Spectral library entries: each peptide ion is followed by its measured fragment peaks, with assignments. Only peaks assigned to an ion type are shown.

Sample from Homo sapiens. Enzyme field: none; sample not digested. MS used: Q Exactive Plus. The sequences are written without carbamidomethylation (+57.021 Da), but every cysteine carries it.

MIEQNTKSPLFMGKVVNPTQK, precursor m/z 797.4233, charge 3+
2390.254/100 precursor
217.135/8 a2
473.268/6 y4
970.562/6 y9
686.379/5 y6
2146.124/4 y19
587.312/3 y5
245.130/3 b2
785.442/3 y7
129.101/3 y1-H2O
1101.613/3 y10
2128.132/2 y19-H2O
1142.592/2 b10
1248.692/2 y11
1545.860/2 y14
837.476/2 y15++
932.443/1 b8
275.168/1 y2
2000.077/1 y18-NH3
1704.883/1 b15
791.422/1 precursor-H2O+++
258.142/1 y2-NH3
1458.816/1 y13
374.174/1 b3
616.271/1 b5
1871.982/1 y17-NH3
1774.963/1 y16
2259.216/1 y20
959.495/1 b17++
1605.839/1 b14
104.051/1 M immonium
Assignment confidence: secure

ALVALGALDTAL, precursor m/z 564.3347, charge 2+
355.233/100 b4
284.195/99 b3
596.376/75 b7
185.129/72 b2
907.534/70 b10-H2O
132.100/64 y1
925.539/62 b10
468.319/60 b5
203.140/40 y2
824.500/40 b9
157.134/39 a2
709.467/36 b8
773.435/34 y8
440.325/32 a5
978.550/31 b11-H2O
357.176/30 internal GALD
642.354/29 y7-H2O
242.150/28 internal ALG
313.189/28 internal ALGA
327.240/28 a4
844.489/27 y9
660.368/25 y7
401.205/22 y4-H2O
Assignment confidence: secure

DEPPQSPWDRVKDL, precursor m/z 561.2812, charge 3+
1437.750/100 y12
1340.704/20 y11
217.081/13 a2
132.100/13 y1
245.076/10 b2
1115.596/8 y9
1028.560/7 y8
1226.618/3 y10-NH3
226.118/3 internal PQ
1243.634/2 y10
1322.693/2 y11-H2O
1225.618/2 y10-H2O
630.399/2 y5
Assignment confidence: probable